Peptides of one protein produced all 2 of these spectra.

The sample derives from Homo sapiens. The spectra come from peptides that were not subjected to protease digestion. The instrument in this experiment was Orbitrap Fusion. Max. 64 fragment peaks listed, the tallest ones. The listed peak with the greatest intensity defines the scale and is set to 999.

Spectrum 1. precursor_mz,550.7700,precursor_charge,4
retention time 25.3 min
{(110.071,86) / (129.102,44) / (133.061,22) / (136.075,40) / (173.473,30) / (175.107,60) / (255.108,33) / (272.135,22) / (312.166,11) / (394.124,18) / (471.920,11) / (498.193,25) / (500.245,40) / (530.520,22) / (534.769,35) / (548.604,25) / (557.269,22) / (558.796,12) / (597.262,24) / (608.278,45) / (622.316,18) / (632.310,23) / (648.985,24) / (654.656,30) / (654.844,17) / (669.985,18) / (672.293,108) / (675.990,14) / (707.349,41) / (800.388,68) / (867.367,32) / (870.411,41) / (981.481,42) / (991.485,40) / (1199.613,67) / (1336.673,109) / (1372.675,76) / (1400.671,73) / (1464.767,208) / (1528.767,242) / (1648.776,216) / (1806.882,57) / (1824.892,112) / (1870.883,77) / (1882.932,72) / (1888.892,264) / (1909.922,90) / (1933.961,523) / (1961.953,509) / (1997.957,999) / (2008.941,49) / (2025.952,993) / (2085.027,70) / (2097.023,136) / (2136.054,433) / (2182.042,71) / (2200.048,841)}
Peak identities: y2 175.107; y3 312.166; y6 557.269; y7 672.293; y8 800.388; y18 2085.027; b2 272.135; b9++ 558.796; b10++ 632.310; b11 1400.671; b12 1528.767; b13+++ 548.604; b16 1888.892; b17 2025.952; b17+++ 675.990; b2-NH3 255.108; b10-CH4SO 1199.613; b11-CH4SO 1336.673; b12-CH4SO 1464.767; b16-CH4SO 1824.892; b16-H2O 1870.883; b17-CH4SO 1961.953; b17-NH3 2008.941; a11 1372.675; a17 1997.957; precursor-CH4SO++++ 534.769; precursor 2200.048; imm. H 110.071
Interpretation: DRPFERTITM(+15.99)HKDSTGHVG, probability 99%

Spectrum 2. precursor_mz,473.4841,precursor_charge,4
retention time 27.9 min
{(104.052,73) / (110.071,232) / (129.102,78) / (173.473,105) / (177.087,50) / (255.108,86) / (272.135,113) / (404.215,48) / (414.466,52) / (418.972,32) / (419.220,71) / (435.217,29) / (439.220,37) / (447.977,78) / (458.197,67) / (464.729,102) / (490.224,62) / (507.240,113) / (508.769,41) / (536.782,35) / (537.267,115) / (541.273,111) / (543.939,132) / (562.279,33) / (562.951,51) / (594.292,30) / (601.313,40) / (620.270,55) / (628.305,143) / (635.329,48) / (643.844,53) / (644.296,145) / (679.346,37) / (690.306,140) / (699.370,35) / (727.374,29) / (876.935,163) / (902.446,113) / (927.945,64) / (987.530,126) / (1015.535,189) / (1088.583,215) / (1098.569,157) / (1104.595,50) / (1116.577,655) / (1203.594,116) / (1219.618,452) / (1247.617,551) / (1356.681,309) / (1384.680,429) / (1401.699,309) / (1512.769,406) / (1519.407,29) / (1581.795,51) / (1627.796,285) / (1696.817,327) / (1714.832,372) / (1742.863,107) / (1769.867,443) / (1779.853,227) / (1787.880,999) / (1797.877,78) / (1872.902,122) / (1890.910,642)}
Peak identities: y2 177.087; y5 507.240; y6 644.296; b2 272.135; b7 902.446; b8 1015.535; b9 1116.577; b10 1247.617; b11 1384.680; b12 1512.769; b13 1627.796; b14 1714.832; b2-NH3 255.108; b9-H2O 1098.569; b14-H2O 1696.817; b15-H2O 1797.877; a8 987.530; a9 1088.583; a10 1219.618; a11 1356.681; precursor 1890.910; imm. M 104.052; imm. H 110.071
Interpretation: DRPFERTITMHKDSTG, probability 99%

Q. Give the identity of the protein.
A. Syntenin-1 (SDCBP, O00560).

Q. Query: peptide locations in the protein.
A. DRPFERTITMHKDSTG (192-207), DRPFERTITMHKDSTGHVG (192-210).

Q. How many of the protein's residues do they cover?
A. The peptides include 19 of the 298 residues of the protein (6%).